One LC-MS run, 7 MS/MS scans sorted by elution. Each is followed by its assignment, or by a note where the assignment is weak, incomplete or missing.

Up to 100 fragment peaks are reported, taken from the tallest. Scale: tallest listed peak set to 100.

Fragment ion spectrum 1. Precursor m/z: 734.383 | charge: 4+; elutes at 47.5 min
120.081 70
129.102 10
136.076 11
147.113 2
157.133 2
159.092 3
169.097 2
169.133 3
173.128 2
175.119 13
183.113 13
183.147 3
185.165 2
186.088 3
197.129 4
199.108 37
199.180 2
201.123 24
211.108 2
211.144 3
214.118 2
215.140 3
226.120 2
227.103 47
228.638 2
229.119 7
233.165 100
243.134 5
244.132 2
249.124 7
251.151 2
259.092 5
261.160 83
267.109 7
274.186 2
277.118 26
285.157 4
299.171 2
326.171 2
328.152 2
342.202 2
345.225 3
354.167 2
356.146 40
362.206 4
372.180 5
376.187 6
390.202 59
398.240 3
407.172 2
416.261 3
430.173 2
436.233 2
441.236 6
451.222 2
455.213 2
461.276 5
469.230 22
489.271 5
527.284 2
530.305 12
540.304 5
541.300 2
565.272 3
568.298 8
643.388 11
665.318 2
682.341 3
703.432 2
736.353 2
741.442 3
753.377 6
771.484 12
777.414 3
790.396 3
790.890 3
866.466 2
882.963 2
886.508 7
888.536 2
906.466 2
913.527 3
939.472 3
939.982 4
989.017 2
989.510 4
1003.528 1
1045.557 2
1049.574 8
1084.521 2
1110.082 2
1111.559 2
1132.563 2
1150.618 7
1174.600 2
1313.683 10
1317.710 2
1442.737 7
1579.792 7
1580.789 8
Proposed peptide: LFEVPEELVNAIHEYTYDKLNAAVR selected as M+1
Estimated probability: 0.99
PTMs: none
Theoretical neutral mass: 2932.4971 Da
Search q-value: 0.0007
Stretches of unproven order: L1-F2, N10-I12
Ions assigned: 120.081 = imm. F, 136.076 = imm. Y, 169.133 = internal VP-CO, 175.119 = y1, 186.088 = internal NA, 197.129 = internal VP, 199.108 = internal PE-CO, 201.123 = internal EV-CO, 211.108 = internal EV-H2O, 214.118 = internal VN, 215.140 = internal EL-CO, 227.103 = internal PE, 229.119 = internal EV, 233.165 = a2, 243.134 = internal EL, 249.124 = internal FE-CO, 251.151 = internal IH, 259.092 = internal EE, 261.160 = b2, 267.109 = internal HE, 274.186 = y2, 277.118 = internal FE, 285.157 = internal VNA, 299.171 = internal NAI, 326.171 = internal EVP, 342.202 = internal ELV, 345.225 = y3, 354.167 = internal EEL-H2O, 356.146 = internal PEE, 362.206 = a3, 372.180 = internal EEL, 376.187 = internal FEV, 390.202 = b3, 398.240 = internal LVNA, 416.261 = y4, 430.173 = internal HEY, 436.233 = internal NAIH, 455.213 = internal EVPE, 461.276 = a4, 469.230 = internal PEEL, 489.271 = b4, 530.305 = y5, 568.298 = internal PEELV, 643.388 = y6, 682.341 = internal PEELVN, 771.484 = y7, 790.396 = y13^2, 886.508 = y8, 939.472 = y16^2, 939.982 = y16^2 isotope, 989.017 = y17^2, 989.510 = y17^2 isotope, 1045.557 = y18^2, 1049.574 = y9, 1110.082 = y19^2, 1150.618 = y10, 1174.600 = y20^2, 1313.683 = y11, 1442.737 = y12, 1579.792 = y13, 1580.789 = y13 isotope

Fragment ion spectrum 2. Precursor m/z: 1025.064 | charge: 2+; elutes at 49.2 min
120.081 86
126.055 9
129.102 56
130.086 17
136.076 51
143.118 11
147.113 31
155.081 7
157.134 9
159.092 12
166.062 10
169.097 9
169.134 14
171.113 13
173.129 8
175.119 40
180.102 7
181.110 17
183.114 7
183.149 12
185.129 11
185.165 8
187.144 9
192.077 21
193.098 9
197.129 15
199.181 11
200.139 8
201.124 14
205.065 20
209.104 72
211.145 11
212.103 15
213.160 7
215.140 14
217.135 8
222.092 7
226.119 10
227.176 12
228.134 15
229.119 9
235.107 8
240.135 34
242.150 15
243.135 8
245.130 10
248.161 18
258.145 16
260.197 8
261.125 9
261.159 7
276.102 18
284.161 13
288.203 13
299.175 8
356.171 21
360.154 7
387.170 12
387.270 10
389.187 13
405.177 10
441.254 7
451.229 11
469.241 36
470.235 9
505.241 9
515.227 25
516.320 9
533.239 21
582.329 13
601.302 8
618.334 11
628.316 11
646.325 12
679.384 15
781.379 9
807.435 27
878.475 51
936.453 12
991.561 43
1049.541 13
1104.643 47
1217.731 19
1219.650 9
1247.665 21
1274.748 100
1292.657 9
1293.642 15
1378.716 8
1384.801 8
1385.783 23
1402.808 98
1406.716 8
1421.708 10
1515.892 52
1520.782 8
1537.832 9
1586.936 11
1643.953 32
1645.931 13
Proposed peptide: GSLM[Oxidation]GAIQGLLLAQYEVLR selected as M+1
Estimated probability: 0.99
PTMs: oxidation on M4
Theoretical neutral mass: 2047.1136 Da
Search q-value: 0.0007
Stretches of unproven order: G1-L3
Ions assigned: 136.076 = imm. Y, 143.118 = internal GL-CO, 157.134 = internal AI-CO, 171.113 = internal GL, 173.129 = internal SL-CO, 175.119 = y1, 183.114 = internal SL-H2O, 185.129 = internal AI, 185.165 = internal VL-CO, 199.181 = internal LL-CO, 201.124 = internal SL, 205.065 = internal M[Oxidation]G, 213.160 = internal VL, 227.176 = internal LL, 229.119 = internal EV, 240.135 = b3-H2O, 242.150 = internal IQ, 258.145 = b3, 261.125 = internal LM[Oxidation], 276.102 = internal M[Oxidation]GA, 288.203 = y2, 387.170 = b4-H2O, 387.270 = y3, 389.187 = internal LM[Oxidation]GA, 405.177 = b4, 469.241 = b6-CH4SO, 515.227 = b6-H2O, 516.320 = y4, 533.239 = b6, 582.329 = b7-CH4SO, 618.334 = a7, 628.316 = b7-H2O, 646.325 = b7, 679.384 = y5, 807.435 = y6, 878.475 = y7, 991.561 = y8, 1104.643 = y9, 1217.731 = y10, 1274.748 = y11, 1384.801 = y12-H2O, 1385.783 = y12-NH3, 1402.808 = y12, 1515.892 = y13, 1586.936 = y14, 1643.953 = y15

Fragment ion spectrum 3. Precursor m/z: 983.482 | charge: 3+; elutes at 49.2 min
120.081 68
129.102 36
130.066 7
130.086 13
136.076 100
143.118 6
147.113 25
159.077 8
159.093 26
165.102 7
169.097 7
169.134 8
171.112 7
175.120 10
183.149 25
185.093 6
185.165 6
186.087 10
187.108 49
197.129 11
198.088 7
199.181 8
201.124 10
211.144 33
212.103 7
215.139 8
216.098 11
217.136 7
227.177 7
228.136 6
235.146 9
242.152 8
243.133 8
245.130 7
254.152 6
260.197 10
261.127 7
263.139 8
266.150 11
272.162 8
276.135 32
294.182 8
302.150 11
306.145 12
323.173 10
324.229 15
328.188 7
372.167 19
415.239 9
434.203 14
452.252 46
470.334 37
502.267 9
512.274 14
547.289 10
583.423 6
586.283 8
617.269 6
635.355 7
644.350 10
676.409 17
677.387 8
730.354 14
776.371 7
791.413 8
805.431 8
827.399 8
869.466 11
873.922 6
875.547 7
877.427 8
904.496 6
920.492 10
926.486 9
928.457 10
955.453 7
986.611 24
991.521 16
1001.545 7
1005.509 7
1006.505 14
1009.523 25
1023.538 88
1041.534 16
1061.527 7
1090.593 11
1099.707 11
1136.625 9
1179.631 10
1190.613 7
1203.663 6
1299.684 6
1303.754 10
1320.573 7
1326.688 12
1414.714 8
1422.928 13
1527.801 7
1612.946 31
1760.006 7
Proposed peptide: WGQLYQM[Oxidation]FSYVLDYLPGPHNNIFK selected as M+2
Estimated probability: 0.99
PTMs: oxidation on M7
Theoretical neutral mass: 2945.4211 Da
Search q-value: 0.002
Stretches of unproven order: W1-Q3, L4-Q6, M7-Y10, P18-H19, N20-I22
Ions assigned: 120.081 = imm. F, 129.102 = y1-H2O, 130.086 = y1-NH3, 136.076 = imm. Y, 147.113 = y1, 159.093 = imm. W, 294.182 = y2, 328.188 = internal VLD, 372.167 = b3, 512.274 = y9^2, 635.355 = y5, 776.371 = b6, 805.431 = y14-NH3^2, 869.466 = y7, 926.486 = y8, 1006.505 = y9-NH3, 1023.538 = y9, 1136.625 = y10, 1299.684 = y11, 1320.573 = b10, 1414.714 = y12, 1527.801 = y13

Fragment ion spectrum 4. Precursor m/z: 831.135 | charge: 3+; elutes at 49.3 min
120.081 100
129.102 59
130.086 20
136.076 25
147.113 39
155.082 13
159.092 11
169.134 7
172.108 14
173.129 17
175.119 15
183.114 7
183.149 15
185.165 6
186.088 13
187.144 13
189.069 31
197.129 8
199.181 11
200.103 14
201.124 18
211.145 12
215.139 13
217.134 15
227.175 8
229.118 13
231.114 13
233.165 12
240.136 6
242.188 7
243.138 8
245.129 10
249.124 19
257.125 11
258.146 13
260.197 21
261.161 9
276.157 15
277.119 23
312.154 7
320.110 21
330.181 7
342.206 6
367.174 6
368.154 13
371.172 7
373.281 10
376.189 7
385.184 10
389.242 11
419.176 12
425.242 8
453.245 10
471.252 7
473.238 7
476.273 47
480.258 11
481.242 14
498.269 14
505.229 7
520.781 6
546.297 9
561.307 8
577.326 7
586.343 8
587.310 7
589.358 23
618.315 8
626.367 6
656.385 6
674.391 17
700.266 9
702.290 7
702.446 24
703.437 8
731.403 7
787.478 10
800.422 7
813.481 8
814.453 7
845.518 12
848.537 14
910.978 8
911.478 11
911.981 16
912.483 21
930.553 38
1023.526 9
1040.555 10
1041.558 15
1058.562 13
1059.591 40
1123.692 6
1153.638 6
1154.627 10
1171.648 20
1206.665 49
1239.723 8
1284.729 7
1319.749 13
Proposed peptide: QAGQIKPFSTLIFEVELLSIEK selected as M+1
Estimated probability: 0.99
PTMs: none
Theoretical neutral mass: 2489.3781 Da
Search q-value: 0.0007
Stretches of unproven order: Q1-A2, P7-T10, V15-E16
Ions assigned: 120.081 = imm. F, 129.102 = y1-H2O, 130.086 = y1-NH3, 147.113 = y1, 172.108 = a2, 173.129 = internal LS-CO, 183.114 = internal LS-H2O, 186.088 = internal GQ, 187.144 = internal TL-CO, 197.129 = internal TL-H2O, 199.181 = internal LI-CO, 200.103 = b2, 201.124 = internal LS, 215.139 = internal TL, 217.134 = internal PF-CO, 227.175 = internal LI, 229.118 = internal EV, 233.165 = internal IF-CO, 242.188 = internal IK, 245.129 = internal PF, 249.124 = internal FE-CO, 257.125 = b3, 258.146 = y2-H2O, 261.161 = internal IF, 276.157 = y2, 277.119 = internal FE, 342.206 = internal VEL, 367.174 = b4-H2O, 368.154 = b4-NH3, 376.189 = internal FEV, 385.184 = b4, 389.242 = y3, 476.273 = y4, 480.258 = b5-H2O, 481.242 = b5-NH3, 498.269 = b5, 505.229 = internal FEVE, 520.781 = b10-H2O^2, 546.297 = internal PFSTL, 577.326 = b11-H2O^2, 589.358 = y5, 626.367 = b6, 702.446 = y6, 813.481 = y7-H2O, 814.453 = y7-NH3, 930.553 = y8, 1040.555 = b10-H2O, 1041.558 = b10-H2O isotope, 1058.562 = b10, 1059.591 = y9, 1153.638 = b11-H2O, 1154.627 = b11-NH3, 1171.648 = b11, 1206.665 = y10, 1284.729 = b12, 1319.749 = y11

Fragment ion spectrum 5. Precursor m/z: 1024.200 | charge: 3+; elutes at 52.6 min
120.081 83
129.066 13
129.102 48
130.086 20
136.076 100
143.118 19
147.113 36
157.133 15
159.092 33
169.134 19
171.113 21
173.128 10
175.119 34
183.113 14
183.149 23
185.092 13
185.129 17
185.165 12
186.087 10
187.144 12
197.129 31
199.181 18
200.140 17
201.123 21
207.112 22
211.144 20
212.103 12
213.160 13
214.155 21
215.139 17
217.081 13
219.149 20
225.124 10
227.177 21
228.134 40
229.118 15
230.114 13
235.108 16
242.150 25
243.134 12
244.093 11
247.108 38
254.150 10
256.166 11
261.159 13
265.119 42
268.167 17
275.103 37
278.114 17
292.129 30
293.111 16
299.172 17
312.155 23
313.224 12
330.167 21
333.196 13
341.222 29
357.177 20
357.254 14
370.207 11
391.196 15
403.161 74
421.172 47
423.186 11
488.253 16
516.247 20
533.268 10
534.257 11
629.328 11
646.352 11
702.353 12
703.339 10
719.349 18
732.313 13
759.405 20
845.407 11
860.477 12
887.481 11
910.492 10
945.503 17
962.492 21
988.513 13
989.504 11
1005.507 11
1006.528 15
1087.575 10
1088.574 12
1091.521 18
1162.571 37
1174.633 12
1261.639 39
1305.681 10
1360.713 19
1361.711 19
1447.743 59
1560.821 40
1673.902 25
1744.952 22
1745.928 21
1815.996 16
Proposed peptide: unassigned

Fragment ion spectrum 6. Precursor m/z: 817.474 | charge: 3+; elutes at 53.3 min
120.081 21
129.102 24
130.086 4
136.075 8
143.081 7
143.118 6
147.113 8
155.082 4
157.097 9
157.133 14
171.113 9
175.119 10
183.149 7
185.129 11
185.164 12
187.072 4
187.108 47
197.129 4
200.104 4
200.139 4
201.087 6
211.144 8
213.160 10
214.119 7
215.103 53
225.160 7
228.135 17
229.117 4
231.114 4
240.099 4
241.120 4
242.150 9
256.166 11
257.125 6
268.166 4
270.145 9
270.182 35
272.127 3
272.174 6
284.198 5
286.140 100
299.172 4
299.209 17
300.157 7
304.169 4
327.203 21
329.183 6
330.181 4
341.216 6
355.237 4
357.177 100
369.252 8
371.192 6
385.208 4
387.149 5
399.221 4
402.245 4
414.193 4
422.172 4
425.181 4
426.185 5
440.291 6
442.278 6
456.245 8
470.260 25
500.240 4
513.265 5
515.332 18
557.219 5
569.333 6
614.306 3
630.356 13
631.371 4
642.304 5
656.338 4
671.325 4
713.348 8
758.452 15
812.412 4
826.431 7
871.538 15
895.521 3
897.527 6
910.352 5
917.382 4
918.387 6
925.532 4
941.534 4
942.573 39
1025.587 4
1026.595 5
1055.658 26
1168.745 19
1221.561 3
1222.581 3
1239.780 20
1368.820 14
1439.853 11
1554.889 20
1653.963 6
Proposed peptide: DVAAIVGGLVDAEALIALKDLLNR selected as M+1
Estimated probability: 0.99
PTMs: none
Theoretical neutral mass: 2448.3952 Da
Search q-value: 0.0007
Protein: NADH-ubiquinone oxidoreductase 75 kDa subunit, mitochondrial (NDUFS1, A0A8V1AA37)
Position in protein: 395-418
Protein's organism: Gallus gallus
Stretches of unproven order: D1-V2, G7-L9, L22-N23
Ions assigned: 129.102 = internal VG-CO, 143.081 = internal AA, 143.118 = internal VA-CO, 157.097 = internal VG, 157.133 = internal AI-CO, 171.113 = internal VA, 175.119 = y1, 185.129 = internal AI, 185.164 = internal IV-CO, 187.072 = internal DA, 187.108 = a2, 200.139 = internal LN-CO, 201.087 = internal AE, 213.160 = internal IV, 214.119 = internal VGG, 215.103 = b2, 228.135 = internal LN, 229.117 = internal DL, 242.150 = internal VAA, 256.166 = internal AAI, 270.182 = internal IVG, 284.198 = internal AIV, 286.140 = b3, 327.203 = internal IVGG, 329.183 = a4, 341.216 = internal LLN, 355.237 = internal VAAI, 357.177 = b4, 369.252 = internal ALIA, 385.208 = internal GLVD, 387.149 = internal DAEA, 399.221 = internal LVDA, 402.245 = y3, 456.245 = internal DLLN, 470.260 = b5, 515.332 = y4, 569.333 = b6, 630.356 = y5, 758.452 = y6, 871.538 = y7, 895.521 = b10, 942.573 = y8, 1055.658 = y9, 1168.745 = y10, 1239.780 = y11, 1368.820 = y12, 1439.853 = y13, 1554.889 = y14, 1653.963 = y15

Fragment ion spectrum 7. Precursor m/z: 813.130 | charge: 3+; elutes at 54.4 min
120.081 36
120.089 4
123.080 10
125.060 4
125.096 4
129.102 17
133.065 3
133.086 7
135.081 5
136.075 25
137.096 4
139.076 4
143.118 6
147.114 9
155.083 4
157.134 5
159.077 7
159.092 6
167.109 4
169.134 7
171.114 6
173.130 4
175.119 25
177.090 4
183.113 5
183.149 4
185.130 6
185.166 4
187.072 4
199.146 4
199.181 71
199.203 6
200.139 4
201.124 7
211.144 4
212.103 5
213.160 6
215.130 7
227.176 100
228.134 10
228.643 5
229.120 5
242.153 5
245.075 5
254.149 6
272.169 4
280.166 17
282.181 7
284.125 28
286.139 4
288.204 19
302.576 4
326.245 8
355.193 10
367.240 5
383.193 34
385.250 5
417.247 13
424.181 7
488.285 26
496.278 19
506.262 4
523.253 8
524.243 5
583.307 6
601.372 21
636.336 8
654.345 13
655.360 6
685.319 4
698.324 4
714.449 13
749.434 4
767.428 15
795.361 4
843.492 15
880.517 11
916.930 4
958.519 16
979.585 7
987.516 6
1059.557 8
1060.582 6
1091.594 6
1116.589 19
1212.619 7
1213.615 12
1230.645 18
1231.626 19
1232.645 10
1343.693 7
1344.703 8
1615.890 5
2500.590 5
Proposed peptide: LLVPGEVISAIIN[Deamidated]GTDELLAELR selected as M+1
Estimated probability: 0.55
Also possible: LLVPGEVISAIINGTDELLAELR selected as M+2, 0.35
Deamidation and a 13C precursor both add about 1 Da.
Ions assigned (best match): 155.083 = internal PG, 157.134 = internal AI-CO, 159.077 = internal SA, 173.130 = internal IS-CO, 175.119 = y1, 183.113 = internal IS-H2O, 185.130 = internal AI, 185.166 = internal LV-CO, 187.072 = internal GE, 199.181 = a2, 201.124 = internal IS, 213.160 = internal LV, 227.176 = b2, 229.120 = internal EV, 254.149 = internal VPG, 284.125 = internal PGE, 286.139 = internal GEV, 288.204 = y2, 326.245 = b3, 383.193 = internal VPGE, 417.247 = y3, 488.285 = y4, 496.278 = internal PGEVI, 583.307 = internal PGEVIS, 601.372 = y5, 714.449 = y6, 843.492 = y7, 958.519 = y8, 979.585 = b10, 1059.557 = y9, 1116.589 = y10, 1213.615 = y11-H2O, 1231.626 = y11, 1344.703 = y12

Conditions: The proteins had been digested by trypsin. Note that the data were acquired on Q Exactive HF with HCD fragmentation.